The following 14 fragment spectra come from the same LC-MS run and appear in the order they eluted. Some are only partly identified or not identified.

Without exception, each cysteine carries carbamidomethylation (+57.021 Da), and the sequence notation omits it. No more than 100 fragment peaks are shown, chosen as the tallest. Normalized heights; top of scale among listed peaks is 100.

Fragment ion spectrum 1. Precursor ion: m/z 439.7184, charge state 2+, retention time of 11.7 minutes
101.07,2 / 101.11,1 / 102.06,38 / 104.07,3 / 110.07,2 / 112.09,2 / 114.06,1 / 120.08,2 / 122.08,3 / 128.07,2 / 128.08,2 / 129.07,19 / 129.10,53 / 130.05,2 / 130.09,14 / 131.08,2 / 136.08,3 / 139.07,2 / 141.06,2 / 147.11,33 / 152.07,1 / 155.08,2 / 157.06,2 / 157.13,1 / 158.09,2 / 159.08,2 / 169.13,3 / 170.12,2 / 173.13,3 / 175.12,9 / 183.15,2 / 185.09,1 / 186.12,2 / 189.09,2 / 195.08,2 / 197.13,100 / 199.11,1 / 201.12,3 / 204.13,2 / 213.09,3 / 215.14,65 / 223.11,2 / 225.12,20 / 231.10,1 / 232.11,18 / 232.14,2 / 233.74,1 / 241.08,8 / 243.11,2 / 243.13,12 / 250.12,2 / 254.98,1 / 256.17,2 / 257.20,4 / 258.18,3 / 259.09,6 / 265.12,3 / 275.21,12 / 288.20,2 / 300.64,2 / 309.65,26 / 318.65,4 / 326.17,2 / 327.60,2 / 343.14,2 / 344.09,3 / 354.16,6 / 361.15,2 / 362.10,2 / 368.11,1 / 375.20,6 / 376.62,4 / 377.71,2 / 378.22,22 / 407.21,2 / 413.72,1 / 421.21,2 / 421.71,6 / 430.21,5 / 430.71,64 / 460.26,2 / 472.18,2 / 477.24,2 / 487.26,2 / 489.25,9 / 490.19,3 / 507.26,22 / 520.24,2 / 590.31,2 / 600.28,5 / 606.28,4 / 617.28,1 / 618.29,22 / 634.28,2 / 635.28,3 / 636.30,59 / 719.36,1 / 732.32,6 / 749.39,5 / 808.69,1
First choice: EIEM(+15.99)NVK
Certainty: 0.45
Peak identities:
101.11	immonium K
102.06	a1
129.10	y1-18
130.09	y1-17
147.11	y1
215.14	a2
225.12	b2-18
243.13	b2
309.65	y5-18(2+)
318.65	y5(2+)
354.16	b3-18
361.15	int M(+15.99)NV
375.20	y6(2+)
430.71	p-18(2+)
489.25	y4-18
490.19	int EM(+15.99)NV
507.26	y4
618.29	y5-18
636.30	y5
732.32	b6
749.39	y6

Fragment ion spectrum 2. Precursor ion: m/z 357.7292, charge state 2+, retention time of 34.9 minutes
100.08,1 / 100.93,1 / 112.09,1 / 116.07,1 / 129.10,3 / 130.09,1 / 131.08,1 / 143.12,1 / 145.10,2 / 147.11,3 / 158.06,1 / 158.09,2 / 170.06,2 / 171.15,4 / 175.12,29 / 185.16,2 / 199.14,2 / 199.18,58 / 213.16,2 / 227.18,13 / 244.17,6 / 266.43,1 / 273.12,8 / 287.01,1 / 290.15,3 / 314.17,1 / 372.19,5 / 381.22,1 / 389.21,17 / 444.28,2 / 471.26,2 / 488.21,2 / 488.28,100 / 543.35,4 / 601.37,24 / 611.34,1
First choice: ILNGGLK
Certainty: 0.30
Peak identities:
129.10	y1-18
130.09	y1-17
147.11	y1
199.18	a2
227.18	b2
381.22	b4-17
471.26	y5-17
488.28	y5
601.37	y6

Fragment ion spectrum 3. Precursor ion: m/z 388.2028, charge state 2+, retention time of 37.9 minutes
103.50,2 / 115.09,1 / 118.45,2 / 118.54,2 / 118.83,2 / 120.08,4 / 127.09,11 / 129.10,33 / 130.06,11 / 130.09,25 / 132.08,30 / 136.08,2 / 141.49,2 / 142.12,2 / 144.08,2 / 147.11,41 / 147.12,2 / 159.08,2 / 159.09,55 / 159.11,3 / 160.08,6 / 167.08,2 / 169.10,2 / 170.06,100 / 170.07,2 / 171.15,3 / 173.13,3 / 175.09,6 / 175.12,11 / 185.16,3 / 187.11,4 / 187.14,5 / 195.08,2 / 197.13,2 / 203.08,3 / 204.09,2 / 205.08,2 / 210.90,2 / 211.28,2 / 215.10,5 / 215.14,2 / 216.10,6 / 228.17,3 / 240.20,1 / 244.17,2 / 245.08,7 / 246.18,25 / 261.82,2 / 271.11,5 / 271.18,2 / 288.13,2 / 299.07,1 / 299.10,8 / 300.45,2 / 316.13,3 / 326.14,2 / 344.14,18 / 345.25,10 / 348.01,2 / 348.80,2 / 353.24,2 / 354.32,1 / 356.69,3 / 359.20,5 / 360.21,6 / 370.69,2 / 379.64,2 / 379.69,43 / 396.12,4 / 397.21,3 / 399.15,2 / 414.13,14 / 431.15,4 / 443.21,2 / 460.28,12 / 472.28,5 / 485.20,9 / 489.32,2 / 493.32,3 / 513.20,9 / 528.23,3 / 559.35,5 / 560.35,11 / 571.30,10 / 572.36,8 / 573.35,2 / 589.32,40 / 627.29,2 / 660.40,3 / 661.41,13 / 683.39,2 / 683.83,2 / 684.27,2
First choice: unknown

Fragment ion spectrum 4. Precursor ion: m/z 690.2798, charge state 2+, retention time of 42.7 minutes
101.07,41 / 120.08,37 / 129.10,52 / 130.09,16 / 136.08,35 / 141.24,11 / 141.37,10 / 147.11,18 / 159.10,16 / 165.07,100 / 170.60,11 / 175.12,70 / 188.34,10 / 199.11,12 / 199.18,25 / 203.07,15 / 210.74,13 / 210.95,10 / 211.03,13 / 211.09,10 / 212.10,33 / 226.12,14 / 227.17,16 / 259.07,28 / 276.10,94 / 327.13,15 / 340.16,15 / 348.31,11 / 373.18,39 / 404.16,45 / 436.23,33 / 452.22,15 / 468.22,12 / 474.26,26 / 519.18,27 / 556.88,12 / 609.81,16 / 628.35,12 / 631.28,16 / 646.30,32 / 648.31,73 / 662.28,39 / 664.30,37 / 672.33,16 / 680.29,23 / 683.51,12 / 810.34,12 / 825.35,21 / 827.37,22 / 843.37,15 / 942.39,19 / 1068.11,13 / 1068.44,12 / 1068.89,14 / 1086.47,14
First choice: unknown

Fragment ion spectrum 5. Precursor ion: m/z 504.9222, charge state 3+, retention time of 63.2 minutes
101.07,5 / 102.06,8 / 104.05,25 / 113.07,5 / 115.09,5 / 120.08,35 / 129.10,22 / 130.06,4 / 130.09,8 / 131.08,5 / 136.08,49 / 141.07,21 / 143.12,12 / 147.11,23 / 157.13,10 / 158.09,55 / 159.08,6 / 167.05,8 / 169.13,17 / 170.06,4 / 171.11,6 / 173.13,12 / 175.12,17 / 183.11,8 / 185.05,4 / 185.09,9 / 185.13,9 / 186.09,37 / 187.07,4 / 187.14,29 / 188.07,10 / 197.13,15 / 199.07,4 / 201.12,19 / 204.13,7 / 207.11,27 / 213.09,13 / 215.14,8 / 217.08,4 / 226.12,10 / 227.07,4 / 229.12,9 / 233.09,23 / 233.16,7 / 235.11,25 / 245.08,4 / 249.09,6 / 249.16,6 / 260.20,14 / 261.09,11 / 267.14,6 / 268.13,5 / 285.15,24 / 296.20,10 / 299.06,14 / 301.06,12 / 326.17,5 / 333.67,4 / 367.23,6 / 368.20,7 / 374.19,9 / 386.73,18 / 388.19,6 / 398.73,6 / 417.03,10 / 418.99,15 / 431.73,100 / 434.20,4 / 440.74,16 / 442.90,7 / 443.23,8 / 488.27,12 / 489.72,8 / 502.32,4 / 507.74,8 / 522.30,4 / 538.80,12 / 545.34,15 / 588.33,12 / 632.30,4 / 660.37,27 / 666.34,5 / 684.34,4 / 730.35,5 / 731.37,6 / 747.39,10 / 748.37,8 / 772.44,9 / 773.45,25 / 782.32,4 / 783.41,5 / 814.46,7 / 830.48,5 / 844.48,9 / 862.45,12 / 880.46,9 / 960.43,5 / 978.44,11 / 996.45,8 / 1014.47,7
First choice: unknown

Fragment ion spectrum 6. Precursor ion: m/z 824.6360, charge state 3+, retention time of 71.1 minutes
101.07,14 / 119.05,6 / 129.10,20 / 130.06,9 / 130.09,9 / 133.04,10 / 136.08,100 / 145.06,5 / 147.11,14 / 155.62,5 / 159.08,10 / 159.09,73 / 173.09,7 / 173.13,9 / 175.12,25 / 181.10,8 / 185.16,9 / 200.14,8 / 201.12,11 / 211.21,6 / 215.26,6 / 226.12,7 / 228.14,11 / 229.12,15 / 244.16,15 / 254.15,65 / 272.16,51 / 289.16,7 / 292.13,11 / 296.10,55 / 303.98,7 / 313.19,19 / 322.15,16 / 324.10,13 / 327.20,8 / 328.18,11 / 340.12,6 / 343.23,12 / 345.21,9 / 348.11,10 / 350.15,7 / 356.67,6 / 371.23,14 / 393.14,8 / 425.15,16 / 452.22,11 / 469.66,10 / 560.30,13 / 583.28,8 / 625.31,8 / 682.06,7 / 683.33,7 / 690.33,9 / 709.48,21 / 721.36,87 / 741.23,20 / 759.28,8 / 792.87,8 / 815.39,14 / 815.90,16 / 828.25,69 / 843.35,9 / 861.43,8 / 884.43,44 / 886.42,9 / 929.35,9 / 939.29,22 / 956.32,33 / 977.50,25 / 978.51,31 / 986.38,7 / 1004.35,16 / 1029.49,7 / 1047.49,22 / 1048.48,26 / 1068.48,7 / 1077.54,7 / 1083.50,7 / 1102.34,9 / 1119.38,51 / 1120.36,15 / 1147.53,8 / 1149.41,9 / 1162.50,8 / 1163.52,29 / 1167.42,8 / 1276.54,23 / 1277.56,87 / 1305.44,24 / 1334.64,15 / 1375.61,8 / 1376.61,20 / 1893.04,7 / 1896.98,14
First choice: unassigned
Some peaks fit a peptide that may have been co-isolated: ASLVNDYYPTAYNR/2 at m/z 823.89, with y1 175.12, b3 272.16, y2 289.16, b4 371.23, y3 452.22, y6 721.36, y7 884.43, y8 1047.49

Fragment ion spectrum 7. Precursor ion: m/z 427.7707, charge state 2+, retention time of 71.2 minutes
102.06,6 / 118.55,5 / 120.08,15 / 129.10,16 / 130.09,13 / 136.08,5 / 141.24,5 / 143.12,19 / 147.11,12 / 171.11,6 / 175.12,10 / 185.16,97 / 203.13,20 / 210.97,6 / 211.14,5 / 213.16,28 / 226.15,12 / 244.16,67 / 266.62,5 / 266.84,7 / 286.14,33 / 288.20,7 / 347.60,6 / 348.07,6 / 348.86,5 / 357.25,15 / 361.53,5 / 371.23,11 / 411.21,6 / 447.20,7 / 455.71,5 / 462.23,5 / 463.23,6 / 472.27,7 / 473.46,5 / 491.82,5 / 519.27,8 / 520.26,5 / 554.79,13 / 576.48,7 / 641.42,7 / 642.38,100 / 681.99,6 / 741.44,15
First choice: IVIDGLPK
Certainty: 0.75
Peak identities:
129.10	y1-18
130.09	y1-17
143.12	int GL-28
147.11	y1
171.11	int GL
185.16	a2
211.14	int LP
213.16	b2
226.15	y2-18
244.16	y2
286.14	int IDG
357.25	y3
371.23	y7(2+)
642.38	y6
741.44	y7

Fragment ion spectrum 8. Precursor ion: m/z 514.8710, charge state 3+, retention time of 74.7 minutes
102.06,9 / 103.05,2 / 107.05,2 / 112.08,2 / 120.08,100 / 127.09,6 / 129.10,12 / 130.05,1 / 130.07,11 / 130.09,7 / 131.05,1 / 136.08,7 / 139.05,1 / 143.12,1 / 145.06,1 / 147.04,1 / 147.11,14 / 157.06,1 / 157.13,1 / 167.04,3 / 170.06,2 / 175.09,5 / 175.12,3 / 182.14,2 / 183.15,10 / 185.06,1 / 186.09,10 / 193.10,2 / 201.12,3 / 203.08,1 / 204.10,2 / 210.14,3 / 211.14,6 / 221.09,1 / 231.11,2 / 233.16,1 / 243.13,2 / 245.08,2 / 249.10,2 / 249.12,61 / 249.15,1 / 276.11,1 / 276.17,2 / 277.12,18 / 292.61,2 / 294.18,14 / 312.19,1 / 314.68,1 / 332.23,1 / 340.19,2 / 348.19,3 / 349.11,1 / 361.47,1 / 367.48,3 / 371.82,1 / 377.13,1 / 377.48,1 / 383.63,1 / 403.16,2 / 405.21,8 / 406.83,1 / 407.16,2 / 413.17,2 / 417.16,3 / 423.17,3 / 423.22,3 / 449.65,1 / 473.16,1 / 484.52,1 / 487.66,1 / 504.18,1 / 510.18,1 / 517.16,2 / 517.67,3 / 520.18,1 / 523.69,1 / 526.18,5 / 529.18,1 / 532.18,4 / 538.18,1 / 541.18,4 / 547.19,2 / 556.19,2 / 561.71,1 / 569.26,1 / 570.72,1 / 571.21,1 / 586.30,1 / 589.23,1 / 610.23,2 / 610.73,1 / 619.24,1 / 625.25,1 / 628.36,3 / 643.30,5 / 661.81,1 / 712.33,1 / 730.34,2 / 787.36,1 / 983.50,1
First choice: no reliable match

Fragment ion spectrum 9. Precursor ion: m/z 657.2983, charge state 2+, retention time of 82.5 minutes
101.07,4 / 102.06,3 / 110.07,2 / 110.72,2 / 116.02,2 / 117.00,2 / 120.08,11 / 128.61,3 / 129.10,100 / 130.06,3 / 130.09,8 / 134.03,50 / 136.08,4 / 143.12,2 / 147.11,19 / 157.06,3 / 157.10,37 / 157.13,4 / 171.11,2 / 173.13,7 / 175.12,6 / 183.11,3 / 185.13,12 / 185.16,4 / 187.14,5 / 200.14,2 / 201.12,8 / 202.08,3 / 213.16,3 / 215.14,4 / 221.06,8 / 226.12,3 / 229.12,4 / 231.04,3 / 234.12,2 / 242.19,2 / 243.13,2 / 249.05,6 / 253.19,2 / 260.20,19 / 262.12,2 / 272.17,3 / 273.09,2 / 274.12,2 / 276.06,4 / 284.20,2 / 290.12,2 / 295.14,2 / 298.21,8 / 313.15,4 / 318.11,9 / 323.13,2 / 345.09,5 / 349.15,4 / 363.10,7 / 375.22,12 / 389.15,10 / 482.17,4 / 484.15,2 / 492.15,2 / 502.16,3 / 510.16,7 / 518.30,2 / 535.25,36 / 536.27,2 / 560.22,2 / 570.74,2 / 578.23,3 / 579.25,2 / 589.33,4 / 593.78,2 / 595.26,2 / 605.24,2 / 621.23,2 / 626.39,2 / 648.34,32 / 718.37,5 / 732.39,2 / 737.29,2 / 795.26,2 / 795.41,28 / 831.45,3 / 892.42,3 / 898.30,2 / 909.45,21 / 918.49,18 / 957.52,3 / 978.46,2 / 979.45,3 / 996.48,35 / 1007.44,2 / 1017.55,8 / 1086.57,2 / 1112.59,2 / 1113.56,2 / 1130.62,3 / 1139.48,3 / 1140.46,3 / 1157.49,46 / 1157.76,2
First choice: unknown

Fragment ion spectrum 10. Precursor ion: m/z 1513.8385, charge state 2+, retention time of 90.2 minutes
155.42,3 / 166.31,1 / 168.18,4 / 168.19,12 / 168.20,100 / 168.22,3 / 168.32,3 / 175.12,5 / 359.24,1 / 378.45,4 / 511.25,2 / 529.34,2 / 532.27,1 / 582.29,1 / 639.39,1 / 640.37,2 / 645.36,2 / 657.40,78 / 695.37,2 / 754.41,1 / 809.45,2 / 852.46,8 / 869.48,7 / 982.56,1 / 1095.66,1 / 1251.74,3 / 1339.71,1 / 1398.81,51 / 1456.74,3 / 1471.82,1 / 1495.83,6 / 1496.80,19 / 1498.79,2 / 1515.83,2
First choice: no peptide assigned

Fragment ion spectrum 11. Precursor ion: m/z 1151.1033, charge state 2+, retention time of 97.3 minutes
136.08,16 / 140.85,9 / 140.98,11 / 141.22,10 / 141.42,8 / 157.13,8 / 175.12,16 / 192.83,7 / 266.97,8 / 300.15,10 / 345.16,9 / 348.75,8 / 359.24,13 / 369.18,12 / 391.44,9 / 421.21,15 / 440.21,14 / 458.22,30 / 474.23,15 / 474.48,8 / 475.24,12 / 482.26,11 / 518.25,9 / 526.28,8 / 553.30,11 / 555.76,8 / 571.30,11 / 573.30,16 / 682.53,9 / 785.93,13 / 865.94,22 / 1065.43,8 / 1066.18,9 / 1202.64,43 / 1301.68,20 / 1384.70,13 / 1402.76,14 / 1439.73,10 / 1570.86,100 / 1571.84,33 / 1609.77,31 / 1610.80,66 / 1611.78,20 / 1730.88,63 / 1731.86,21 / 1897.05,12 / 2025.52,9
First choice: ASVEAICPATVSCADILAILAR
Certainty: 0.90
Peak identities:
175.12	y1
300.15	int VEA
345.16	int AIC
359.24	y3
369.18	b4-18
440.21	b5-18
458.22	b5
553.30	b6-18
571.30	b6
785.93	y15(2+)
865.94	y16(2+)
1202.64	y11
1402.76	y13
1570.86	y15
1730.88	y16

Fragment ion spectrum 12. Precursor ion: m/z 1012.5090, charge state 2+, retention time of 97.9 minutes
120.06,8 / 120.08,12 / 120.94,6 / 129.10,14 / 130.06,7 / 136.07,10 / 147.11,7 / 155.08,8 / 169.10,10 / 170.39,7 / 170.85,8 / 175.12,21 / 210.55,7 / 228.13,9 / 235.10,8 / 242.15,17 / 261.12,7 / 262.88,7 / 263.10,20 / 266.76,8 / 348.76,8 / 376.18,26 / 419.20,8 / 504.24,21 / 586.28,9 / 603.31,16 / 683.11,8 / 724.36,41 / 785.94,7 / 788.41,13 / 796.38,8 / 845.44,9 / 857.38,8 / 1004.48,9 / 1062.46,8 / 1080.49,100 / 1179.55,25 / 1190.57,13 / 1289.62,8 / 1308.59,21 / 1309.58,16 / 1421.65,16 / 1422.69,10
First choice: DFLQVLEVPSGDGPFEFK
Certainty: 0.99
Peak identities:
120.08	immonium F
129.10	y1-18
147.11	y1
155.08	int GP
228.13	int QV
235.10	a2
242.15	int LQ
263.10	b2
376.18	b3
504.24	b4
586.28	b5-17
603.31	b5
724.36	y6
845.44	b7
1080.49	y10
1179.55	y11
1308.59	y12

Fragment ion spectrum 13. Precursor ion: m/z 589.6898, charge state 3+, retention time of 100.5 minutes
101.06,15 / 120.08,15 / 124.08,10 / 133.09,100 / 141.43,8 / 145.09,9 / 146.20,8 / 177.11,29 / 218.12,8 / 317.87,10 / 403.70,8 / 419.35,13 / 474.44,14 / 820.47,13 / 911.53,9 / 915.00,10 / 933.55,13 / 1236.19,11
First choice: none found

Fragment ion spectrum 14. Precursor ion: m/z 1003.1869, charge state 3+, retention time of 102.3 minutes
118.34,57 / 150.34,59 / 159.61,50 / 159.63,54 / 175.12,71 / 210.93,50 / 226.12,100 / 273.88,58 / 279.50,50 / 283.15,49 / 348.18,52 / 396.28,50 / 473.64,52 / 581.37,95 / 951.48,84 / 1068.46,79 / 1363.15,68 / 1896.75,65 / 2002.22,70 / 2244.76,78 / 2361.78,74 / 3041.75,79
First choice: no reliable match

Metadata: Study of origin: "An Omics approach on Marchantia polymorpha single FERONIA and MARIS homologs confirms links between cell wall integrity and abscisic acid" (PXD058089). Organism of origin: Marchantia polymorpha. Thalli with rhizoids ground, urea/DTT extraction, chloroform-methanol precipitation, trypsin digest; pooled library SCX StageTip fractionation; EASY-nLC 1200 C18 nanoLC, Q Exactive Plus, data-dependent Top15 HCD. Sample conditions: run type: fraction series; material: thallus with rhizoids; pooled conditions: Tak-1, Tak-2, Mpfer-1, Mpmri-1; extract: strong cation exchange fractionation; fraction: SCX fraction 6. Peptides were produced with trypsin as the protease. Fragmentation: HCD; instrument: Q Exactive Plus.